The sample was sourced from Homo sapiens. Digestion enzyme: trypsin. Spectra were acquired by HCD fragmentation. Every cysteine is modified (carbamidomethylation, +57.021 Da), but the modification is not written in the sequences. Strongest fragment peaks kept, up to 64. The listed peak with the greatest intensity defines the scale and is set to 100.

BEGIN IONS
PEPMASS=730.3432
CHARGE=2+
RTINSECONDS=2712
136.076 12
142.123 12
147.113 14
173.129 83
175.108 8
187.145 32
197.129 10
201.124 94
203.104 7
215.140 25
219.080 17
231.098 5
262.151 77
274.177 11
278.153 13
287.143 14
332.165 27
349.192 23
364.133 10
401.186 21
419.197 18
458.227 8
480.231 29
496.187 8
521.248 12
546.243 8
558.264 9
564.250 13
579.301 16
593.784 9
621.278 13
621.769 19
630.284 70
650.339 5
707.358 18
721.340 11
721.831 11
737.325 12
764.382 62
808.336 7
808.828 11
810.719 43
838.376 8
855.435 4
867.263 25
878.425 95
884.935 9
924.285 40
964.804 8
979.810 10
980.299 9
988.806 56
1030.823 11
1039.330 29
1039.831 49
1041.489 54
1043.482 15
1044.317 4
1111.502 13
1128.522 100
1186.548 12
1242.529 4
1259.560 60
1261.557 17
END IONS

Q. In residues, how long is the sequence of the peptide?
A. 14 residues in total.

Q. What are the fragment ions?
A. 147.113 [y1 +K], 278.153 [y2 +M], 349.192 [y3 +A], 480.231 [y4 +M], 579.301 [y5 +V], 650.339 [y6 +A], 707.358 [y7 +G], 764.382 [y8 +G], 878.425 [y9 +N], 1041.489 [y10 +Y], 521.248 [y10++], 1128.522 [y11 +S], 1259.560 [y12 +M], 630.284 [y12++], 201.124 [b2 +SI], 332.165 [b3 +M], 419.197 [b4 +S], 1111.502 [b11], 1242.529 [y12-NH3], 621.278 [y12-H2O++], 621.769 [y12-NH3++], 401.186 [b4-H2O], 564.250 [b5-H2O], 173.129 [a2], 721.340 [prec-H2O++], 721.831 [prec-NH3++], 219.080 [MS internal], 496.187 [MSYN internal], 136.076 [Imm-Y]

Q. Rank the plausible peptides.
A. SIMSYNGGAVMAMK [0.99]

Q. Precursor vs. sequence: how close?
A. Theoretical m/z = 730.3407, thus error = +3.4 ppm.